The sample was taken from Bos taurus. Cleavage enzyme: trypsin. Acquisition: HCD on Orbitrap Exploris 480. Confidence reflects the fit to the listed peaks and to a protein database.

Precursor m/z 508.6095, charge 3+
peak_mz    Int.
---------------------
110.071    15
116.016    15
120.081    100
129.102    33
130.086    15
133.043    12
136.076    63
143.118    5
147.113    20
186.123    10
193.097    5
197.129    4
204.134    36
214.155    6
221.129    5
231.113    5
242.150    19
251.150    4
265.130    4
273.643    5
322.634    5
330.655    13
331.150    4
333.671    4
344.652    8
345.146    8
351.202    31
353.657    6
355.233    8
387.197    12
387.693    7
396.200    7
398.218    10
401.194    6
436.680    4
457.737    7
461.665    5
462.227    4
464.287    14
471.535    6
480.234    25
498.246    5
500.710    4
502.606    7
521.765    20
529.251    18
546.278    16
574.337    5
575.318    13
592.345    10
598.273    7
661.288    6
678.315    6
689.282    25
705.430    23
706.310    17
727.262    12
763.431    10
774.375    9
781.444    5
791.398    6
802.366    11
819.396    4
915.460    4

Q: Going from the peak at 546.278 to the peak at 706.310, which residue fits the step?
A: Difference 160.032, in line with cysteine (C) with carbamidomethylation (residue mass 160.031).

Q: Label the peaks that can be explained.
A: 120.081 (imm F), 129.102 (y1-H2O), 130.086 (y1-NH3), 133.043 (imm C(cam)), 147.113 (y1), 186.123 (y2-H2O), 204.134 (y2), 214.155 (internal-LQ-CO), 242.150 (internal-LQ), 265.130 (b4-NH3 2+), 273.643 (b4 2+), 344.652 (b5-H2O 2+), 345.146 (b5-NH3 2+), 351.202 (y3), 353.657 (b5 2+), 355.233 (internal-ILQ), 401.194 (b6-H2O 2+), 457.737 (b7-H2O 2+), 464.287 (y4), 502.606 (precursor-H2O 3+), 521.765 (b8-H2O 2+), 529.251 (b4-NH3), 546.278 (b4), 575.318 (y5-NH3), 592.345 (y5), 678.315 (a5), 689.282 (b5-NH3), 705.430 (y6), 706.310 (b5), 791.398 (a6), 802.366 (b6-NH3), 819.396 (b6)

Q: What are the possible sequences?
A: QFRNC[Carbamidomethyl]ILQLFGK (confidence 99%)

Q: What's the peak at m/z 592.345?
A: The signal at m/z 592.345 corresponds to y5, namely the last 5 residues (QLFGK), charge 1+.

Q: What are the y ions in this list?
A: y1, y2, y3, y4, y5 and y6.